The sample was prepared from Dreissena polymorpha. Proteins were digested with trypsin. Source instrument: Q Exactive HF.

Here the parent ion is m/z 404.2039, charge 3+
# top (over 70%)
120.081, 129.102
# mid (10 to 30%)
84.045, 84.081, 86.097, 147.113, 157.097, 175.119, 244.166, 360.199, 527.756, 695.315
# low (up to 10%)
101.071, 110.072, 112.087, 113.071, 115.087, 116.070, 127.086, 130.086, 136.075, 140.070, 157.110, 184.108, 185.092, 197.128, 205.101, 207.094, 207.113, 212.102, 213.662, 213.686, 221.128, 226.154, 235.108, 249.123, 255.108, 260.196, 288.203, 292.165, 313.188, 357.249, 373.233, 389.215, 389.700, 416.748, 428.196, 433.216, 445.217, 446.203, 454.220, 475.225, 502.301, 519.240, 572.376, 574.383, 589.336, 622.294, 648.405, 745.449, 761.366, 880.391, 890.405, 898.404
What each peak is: immonium E-H2O = 84.045, immonium R-NH3 = 112.087, immonium F = 120.081, a2 = 129.102, b2 = 157.097, y1-H2O = 157.110, y1 = 175.119, y3 = 360.199, y6^2 = 389.700, int FER = 433.216, y7-H2O^2 = 445.217, y7^2 = 454.220, y4 = 475.225, y8-NH3^2 = 519.240, y8^2 = 527.756, y5 = 622.294, y6-NH3 = 761.366, y7-NH3 = 890.405
Likeliest peptide: GVFERFDANR (99%)
Modified residues: none; Share of listed intensity explained: 58%; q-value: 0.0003; Protein: EF-hand domain-containing protein (DPMN_069916, A0A9D4BVA5); Position in protein: 129-138; Taxon: Dreissena polymorpha; Observed mass: 1209.590 Da; Order not fixed by the main ion series: G1-V2, A8-N9